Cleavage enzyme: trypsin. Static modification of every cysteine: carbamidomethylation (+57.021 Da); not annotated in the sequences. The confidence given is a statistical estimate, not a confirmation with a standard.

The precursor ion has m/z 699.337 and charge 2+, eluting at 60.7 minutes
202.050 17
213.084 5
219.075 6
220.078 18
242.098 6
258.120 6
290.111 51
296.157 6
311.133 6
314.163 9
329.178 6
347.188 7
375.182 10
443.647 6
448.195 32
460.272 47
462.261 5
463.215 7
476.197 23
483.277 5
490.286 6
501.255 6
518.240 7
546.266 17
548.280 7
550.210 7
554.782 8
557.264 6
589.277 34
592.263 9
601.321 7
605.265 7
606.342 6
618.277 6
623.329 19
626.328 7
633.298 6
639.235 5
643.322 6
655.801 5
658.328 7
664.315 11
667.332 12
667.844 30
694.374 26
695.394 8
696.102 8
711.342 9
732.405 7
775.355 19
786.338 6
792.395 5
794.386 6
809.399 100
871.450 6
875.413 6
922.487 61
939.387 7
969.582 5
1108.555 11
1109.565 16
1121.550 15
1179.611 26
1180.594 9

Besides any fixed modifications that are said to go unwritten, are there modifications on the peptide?
Reportable modification: yes; oxidation on M2.

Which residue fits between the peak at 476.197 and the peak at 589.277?
A gap of 113.080 fits leucine or isoleucine (L/I), residue mass 113.084.

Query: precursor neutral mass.
Neutral mass: 1396.659 Da; formula: (m/z − 1.00728) × 2.

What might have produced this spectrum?
AM[Oxidation]AWLDAYLEAK
Conf.: 99%

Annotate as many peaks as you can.
219.075 [b2] | 258.120 [AW internal] | 290.111 [b3] | 329.178 [y3-H2O] | 347.188 [y3] | 448.195 [a4] | 460.272 [y4] | 463.215 [LDAY internal] | 476.197 [b4] | 518.240 [M[Oxidation]AWL internal] | 546.266 [y9-NH3++] | 554.782 [y9++] | 589.277 [b5] | 623.329 [y5] | 694.374 [y6] | 711.342 [b7-CH4SO] | 775.355 [b7] | 809.399 [y7] | 922.487 [y8] | 1108.555 [y9] | 1179.611 [y10]

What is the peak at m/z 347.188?
m/z 347.188 represents y3, namely the last 3 residues (EAK), charge 1+.